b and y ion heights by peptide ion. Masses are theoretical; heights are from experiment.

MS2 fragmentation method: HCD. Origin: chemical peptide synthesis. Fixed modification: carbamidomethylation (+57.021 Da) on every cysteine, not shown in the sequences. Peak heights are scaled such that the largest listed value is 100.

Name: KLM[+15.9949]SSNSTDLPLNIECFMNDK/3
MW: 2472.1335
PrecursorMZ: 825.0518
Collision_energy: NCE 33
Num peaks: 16
147.113 32 y1+
242.186 6 b2+
262.140 25 y2+
376.183 25 y3+
382.684 7 b7++
389.222 13 b3+
490.721 7 b9++
507.223 27 y4+
595.790 9 b11++
654.292 24 y5+
677.329 20 b6+
765.895 7 b14++
865.408 10 b8+
980.435 100 b9+
1093.519 76 b10+
1303.656 7 b12+

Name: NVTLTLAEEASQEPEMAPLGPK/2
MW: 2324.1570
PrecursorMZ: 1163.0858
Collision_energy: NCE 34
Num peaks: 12
147.113 14 y1+
214.119 29 b2+
244.166 15 y2+
301.187 48 y3+
315.166 22 b3+
511.324 100 y5+
582.361 28 y6+
713.401 15 y7+
939.497 56 y9+
1283.630 24 y12+
1612.752 11 y15+
1612.770 11 b15+

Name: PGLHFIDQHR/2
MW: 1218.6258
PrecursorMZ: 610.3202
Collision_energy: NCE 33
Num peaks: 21
155.081 28 b2+
175.119 35 y1+
268.166 8 b3+
312.178 9 y2+
405.224 24 b4+
408.212 2 y6++
440.236 48 y3+
476.741 57 y7++
533.283 8 y8++
552.293 13 b5+
555.263 21 y4+
561.794 15 y9++
665.377 4 b6+
668.347 52 y5+
780.404 8 b7+
815.416 100 y6+
908.462 4 b8+
952.475 32 y7+
1045.521 2 b9+
1065.559 4 y8+
1122.580 10 y9+

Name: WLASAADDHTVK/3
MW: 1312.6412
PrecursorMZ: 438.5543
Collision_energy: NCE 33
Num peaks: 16
147.113 79 y1+
246.181 16 y2+
300.171 19 b2+
347.229 30 y3+
357.674 13 y6++
393.193 25 y7++
428.712 16 y8++
472.228 13 y9++
484.288 49 y4+
599.315 45 y5+
714.342 74 y6+
715.341 23 b7+
785.379 100 y7+
856.416 60 y8+
943.448 52 y9+
1014.485 17 y10+

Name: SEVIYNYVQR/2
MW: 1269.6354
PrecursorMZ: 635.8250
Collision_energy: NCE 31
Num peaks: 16
175.119 55 y1+
217.082 100 b2+
303.178 6 y2+
316.150 64 b3+
402.246 5 y3+
421.711 3 y6++
429.234 5 b4+
478.253 12 y7++
565.309 7 y4+
592.298 2 b5+
592.309 2 y9++
679.352 25 y5+
842.416 97 y6+
955.500 33 y7+
1054.568 25 y8+
1096.531 1 b9+

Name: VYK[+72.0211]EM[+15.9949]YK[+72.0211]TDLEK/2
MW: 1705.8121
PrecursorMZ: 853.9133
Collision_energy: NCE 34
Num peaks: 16
147.113 47 y1+
263.139 33 b2+
276.155 42 y2+
389.239 46 y3+
463.255 62 b3+
504.266 42 y4+
558.268 8 y8++
592.298 7 b4+
605.314 100 y5+
722.847 19 y10++
805.430 58 y6+
902.396 6 b6+
968.494 72 y7+
1115.529 66 y8+
1244.572 73 y9+
1444.688 31 y10+

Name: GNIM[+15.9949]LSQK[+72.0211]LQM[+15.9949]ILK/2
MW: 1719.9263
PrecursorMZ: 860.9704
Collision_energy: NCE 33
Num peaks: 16
147.113 80 y1+
172.072 67 b2+
260.197 35 y2+
285.156 100 b3+
373.281 18 y3+
432.191 50 b4+
520.316 28 y4+
545.275 19 b5+
648.375 32 y5+
761.459 39 y6+
960.482 9 b8+
961.575 31 y7+
1089.634 19 y8+
1176.666 99 y9+
1289.750 78 y10+
1436.785 21 y11+

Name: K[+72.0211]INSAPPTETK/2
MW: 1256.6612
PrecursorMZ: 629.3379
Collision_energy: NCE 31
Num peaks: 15
147.113 19 y1+
248.160 8 y2+
288.155 3 y5++
314.207 19 b2+
342.190 2 b6++
428.250 22 b3+
441.240 2 b8++
478.251 5 y4+
575.304 20 y5+
586.320 4 b5+
672.356 100 y6+
743.393 10 y7+
830.425 12 y8+
944.468 57 y9+
1057.552 3 y10+